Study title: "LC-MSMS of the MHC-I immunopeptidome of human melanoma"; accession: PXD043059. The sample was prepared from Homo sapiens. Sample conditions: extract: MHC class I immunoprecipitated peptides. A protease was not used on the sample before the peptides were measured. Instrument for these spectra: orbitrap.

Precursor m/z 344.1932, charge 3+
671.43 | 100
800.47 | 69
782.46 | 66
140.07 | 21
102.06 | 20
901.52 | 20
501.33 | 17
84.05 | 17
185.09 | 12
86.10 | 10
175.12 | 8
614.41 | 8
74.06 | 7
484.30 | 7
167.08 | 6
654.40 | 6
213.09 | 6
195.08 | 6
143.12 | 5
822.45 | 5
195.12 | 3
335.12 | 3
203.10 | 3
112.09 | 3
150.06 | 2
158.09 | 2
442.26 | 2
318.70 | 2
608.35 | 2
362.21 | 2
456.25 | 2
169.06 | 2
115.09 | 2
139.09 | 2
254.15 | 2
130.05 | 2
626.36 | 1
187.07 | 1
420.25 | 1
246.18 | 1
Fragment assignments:
y(6) 671.43
y(7) 800.47
y(7)-18 782.46
a(1) 102.06
y(8) 901.52
y(4) 501.33
immonium E-18 84.05
immonium L/I 86.10
y(1) 175.12
y(5) 614.41
immonium T 74.06
y(4)-17 484.30
y(6)-17 654.40
b(2)-18 213.09
a(2) 203.10
immonium R-17 112.09
y(1)-17 158.09
y(8)-18^2 442.26
int. EGIR 456.25
int. EG-18 169.06
int. EG 187.07
Top candidate: ETEGIRGLR [0.99]
PTMs: none
Elemental formula: C42H75N15O15
Monoisotopic mass: 1029.5567 Da
Error: +1.0 ppm
Explained intensity: 82%
From protein: DNA replication licensing factor MCM6 (MCM6, Q14566)
Taxon: Homo sapiens
Measured neutral mass: 1029.558 Da